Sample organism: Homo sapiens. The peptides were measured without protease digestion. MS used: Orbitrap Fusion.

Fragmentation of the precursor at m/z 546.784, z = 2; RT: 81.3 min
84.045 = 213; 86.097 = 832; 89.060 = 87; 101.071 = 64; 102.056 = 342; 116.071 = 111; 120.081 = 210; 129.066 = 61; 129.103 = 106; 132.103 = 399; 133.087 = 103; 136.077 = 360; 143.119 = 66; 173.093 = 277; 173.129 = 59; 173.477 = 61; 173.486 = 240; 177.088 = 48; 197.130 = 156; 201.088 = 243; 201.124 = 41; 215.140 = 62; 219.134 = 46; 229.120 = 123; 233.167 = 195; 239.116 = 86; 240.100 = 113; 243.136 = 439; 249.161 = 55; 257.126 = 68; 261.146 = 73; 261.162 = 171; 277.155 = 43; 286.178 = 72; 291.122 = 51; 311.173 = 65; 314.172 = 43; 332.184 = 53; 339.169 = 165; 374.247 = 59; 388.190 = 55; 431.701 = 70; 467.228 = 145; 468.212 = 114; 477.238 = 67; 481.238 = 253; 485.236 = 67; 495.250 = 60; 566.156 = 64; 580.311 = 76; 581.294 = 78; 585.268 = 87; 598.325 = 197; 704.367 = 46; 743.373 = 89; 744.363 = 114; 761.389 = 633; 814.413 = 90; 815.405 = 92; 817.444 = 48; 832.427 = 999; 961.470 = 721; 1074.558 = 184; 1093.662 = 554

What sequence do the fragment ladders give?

The neutral mass calculated from the precursor m/z 546.784 and charge 2+ is 1091.553 Da.

y ladder as read from the C-terminus, with water plus a proton (19.018) as the base:
y1 132.103: +113.085 = L/I
y2 261.146: +129.043 = E
y3 332.184: +71.038 = A
y4 495.250: +163.066 = Y
Intact peptide (MH+) less the final y ion: 597.31 = a stretch that the mass alone does not identify

b series, reading in from the N-terminus, initial value a proton (1.007):
b2 257.126: +256.119 = a gap consistent with Q + Q
b4 485.236: +228.110 = tentatively D + L/I, or E + V, or M + P, order unknown
b5 598.325: +113.089 = L/I
b6 761.389: +163.064 = Y
b7 832.427: +71.038 = A
b8 961.470: +129.043 = E
The whole peptide (MH+ - H2O) lies 113.08 above the last b ion, matching L/I

The steps fix [256.119 Da][228.110 Da]LYAEL, where a mass stands for residues that they leave open. Mass does not tell L from I, so L stands for either.

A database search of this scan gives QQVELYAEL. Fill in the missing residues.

QQ accounts for the 256.119 gap (calc. 256.117).
VE accounts for the 228.110 gap (calc. 228.111).
The whole peptide comes to 1091.550 Da, against 1091.553 measured.

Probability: 99%
Peak assignments: 84.045 Imm-E-H2O; 86.097 Imm-L/I; 101.071 a1; 102.056 Imm-E; 132.103 y1; 136.077 Imm-Y; 173.093 internal AE-CO; 201.088 internal AE; 201.124 internal VE-CO; 229.120 internal VE; 239.116 b2-H2O; 240.100 b2-NH3; 243.136 y2-H2O; 249.161 internal LY-CO; 257.126 b2; 261.146 y2; 277.155 internal LY; 314.172 y3-H2O; 332.184 y3; 339.169 b3-NH3; 467.228 b4-H2O; 468.212 b4-NH3; 477.238 y4-H2O; 485.236 b4; 495.250 y4; 580.311 b5-H2O; 581.294 b5-NH3; 598.325 b5; 743.373 b6-H2O; 744.363 b6-NH3; 761.389 b6; 814.413 b7-H2O; 815.405 b7-NH3; 832.427 b7; 961.470 b8